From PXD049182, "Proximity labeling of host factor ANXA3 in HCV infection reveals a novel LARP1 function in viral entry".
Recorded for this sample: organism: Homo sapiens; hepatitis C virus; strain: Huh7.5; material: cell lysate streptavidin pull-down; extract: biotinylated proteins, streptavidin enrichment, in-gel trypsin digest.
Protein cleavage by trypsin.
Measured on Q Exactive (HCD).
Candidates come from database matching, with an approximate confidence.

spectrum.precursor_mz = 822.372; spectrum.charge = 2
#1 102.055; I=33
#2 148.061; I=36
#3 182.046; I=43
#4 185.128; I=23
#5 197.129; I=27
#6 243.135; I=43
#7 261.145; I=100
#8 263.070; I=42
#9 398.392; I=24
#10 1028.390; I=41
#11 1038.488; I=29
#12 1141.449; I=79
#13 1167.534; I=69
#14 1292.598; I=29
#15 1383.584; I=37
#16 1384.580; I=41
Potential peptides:
- DM(ox)TLEGDDLILEIE with a sodium ion in place of a proton (+21.982 Da); the site is not settled: 90%
From protein: Pyruvate carboxylase, mitochondrial (PC, P11498)
Protein positions: 1165-1178
Fragment ions: {"148.061": "y1", "261.145": "y2", "1038.488": "y9", "1167.534": "y10", "263.070": "b2", "1028.390": "b9", "1141.449": "b10", "1383.584": "b12", "243.135": "y2-H2O", "102.055": "imm E", "1384.580": "b12 isotope"}